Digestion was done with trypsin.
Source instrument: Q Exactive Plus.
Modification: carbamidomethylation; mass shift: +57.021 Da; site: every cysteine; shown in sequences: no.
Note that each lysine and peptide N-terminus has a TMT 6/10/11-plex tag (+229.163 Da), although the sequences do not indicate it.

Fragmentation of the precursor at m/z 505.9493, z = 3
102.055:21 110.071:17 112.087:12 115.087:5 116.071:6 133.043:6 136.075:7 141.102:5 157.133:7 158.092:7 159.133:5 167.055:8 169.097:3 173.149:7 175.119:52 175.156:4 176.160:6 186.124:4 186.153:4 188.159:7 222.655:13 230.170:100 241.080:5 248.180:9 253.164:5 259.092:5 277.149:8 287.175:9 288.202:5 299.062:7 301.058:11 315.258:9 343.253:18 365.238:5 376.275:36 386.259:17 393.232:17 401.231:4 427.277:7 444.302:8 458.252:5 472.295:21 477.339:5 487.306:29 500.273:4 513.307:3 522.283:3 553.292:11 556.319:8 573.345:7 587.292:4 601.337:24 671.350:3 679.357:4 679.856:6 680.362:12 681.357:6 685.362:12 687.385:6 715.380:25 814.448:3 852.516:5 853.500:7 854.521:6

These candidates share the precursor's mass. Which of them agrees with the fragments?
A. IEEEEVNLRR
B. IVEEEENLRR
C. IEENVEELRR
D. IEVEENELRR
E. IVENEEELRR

C, IEENVEELRR. Matches (b and y ions) = 8 for A, 6 for B, 13 for C, 9 for D and 8 for E.

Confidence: firm
Fragment ions: 175.119 [y(1)] | 444.302 [y(3)] | 222.655 [y(3)^2+] | 573.345 [y(4)] | 287.175 [y(4)^2+] | 401.231 [y(6)^2+] | 458.252 [y(7)^2+] | 587.292 [y(9)^2+] | 343.253 [b(1)] | 472.295 [b(2)] | 601.337 [b(3)] | 715.380 [b(4)] | 814.448 [b(5)] | 158.092 [y(1)-17] | 427.277 [y(3)-17] | 556.319 [y(4)-17] | 685.362 [y(5)-17] | 315.258 [a(1)] | 687.385 [a(4)] | 500.273 [p-17^3+] | 102.055 [immonium E] | 112.087 [immonium R-17] | 230.170 [whole tag]